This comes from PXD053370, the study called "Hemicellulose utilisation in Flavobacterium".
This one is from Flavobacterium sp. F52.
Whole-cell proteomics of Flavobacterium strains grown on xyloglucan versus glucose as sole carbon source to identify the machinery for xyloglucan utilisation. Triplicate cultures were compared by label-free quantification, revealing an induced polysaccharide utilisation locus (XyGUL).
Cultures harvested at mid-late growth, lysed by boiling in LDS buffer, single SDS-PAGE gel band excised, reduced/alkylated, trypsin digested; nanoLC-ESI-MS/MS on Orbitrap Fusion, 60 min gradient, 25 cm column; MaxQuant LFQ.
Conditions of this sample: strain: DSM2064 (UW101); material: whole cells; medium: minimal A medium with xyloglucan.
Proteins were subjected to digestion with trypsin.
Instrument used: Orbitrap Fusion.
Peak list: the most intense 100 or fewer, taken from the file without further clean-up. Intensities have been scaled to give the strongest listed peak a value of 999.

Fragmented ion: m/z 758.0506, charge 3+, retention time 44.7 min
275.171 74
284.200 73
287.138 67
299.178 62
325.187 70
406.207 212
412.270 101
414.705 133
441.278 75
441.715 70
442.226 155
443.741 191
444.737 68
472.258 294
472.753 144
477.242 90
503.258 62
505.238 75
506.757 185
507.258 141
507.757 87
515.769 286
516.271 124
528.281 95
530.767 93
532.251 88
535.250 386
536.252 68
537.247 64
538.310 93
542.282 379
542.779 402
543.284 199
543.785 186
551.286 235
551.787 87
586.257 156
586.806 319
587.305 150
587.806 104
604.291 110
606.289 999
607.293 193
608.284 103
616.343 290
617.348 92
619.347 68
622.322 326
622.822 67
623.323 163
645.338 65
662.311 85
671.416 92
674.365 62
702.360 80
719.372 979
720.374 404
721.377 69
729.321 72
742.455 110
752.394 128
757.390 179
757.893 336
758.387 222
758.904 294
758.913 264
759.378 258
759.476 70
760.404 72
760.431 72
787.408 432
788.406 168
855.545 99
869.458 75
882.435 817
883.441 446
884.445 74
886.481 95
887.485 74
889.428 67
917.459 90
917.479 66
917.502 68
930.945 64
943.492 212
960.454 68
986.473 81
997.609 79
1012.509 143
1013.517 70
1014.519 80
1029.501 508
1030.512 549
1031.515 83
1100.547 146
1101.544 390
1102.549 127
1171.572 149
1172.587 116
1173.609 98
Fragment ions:
y3 +GAK 275.171
y4 +M 406.207
y5 +E 535.250
y6 +A 606.289
y7 +L 719.372
y8 +Y 882.435
y8 2+ 441.715
y9 +F 1029.501
y10 +A 1100.547
y11 +A 1171.572
y19 2+ 930.945
b3 +AIV 284.200
b6 +QGF 616.343
b8 +GN 787.408
b9 +V 886.481
b10 +G 943.492
b11 +S 1030.512
b12 +A 1101.544
y20-NH3 2+ 986.473
b9-NH3 869.458
b11-H2O 1012.509
y5 isotope 536.252
y6 isotope 607.293
b6 isotope 617.348
y7 isotope 720.374
y7 2nd isotope 721.377
b8 isotope 788.406
y8 isotope 883.441
y8 2nd isotope 884.445
b9 isotope 887.485
b11-H2O isotope 1013.517
b11-H2O 2nd isotope 1014.519
b11 isotope 1031.515
b12 isotope 1102.549
Likeliest peptide: AIVQGFGNVGSAAAFYLAEMGAK
Est. probability: 99%
Other contenders: none in contention
Calculated monoisotopic mass: 2271.1358 Da
Explained intensity: 49%
Cleavages seen: 16 of 22